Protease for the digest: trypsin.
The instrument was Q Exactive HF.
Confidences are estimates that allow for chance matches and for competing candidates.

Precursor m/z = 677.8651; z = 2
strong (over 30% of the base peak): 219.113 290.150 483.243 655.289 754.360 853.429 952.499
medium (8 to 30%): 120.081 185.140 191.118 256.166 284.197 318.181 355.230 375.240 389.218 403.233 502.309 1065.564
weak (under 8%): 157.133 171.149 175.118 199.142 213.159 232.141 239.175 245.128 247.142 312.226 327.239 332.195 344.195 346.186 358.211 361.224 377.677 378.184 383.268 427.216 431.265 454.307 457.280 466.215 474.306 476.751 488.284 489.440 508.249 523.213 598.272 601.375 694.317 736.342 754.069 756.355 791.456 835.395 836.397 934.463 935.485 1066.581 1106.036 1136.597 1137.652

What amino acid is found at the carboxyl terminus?
Arginine (R).

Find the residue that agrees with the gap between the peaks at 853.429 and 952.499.
A gap of 99.070 fits valine (V), residue mass 99.068.

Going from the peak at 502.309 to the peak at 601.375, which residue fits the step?
Measured gap 99.066 versus residue mass 99.068: a match to valine (V).

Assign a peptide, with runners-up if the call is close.
FAALVVVGDHNGR
P(correct): 99%

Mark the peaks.
- F immonium, 120.08
- internal VV-CO, 171.15
- y1, 175.12
- a2, 191.12
- internal VV, 199.14
- internal LV, 213.16
- b2, 219.11
- y2, 232.14
- internal AAL, 256.17
- internal ALV, 284.20
- b3, 290.15
- internal LVV, 312.23
- y3, 346.19
- a4, 375.24
- y7^2+, 377.68
- internal ALVV, 383.27
- b4, 403.23
- y8^2+, 427.22
- y4-NH3, 466.22
- a5, 474.31
- y9^2+, 476.75
- y4, 483.24
- b5, 502.31
- y5, 598.27
- b6, 601.38
- y6, 655.29
- y7-H2O, 736.34
- y7, 754.36
- y8-NH3, 836.40
- y8, 853.43
- y9-NH3, 935.49
- y9, 952.50
- y10, 1065.56
- y11, 1136.60

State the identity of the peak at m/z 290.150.
The ion observed at m/z 290.150 is b3. It represents the first 3 residues (FAA), charge 1+.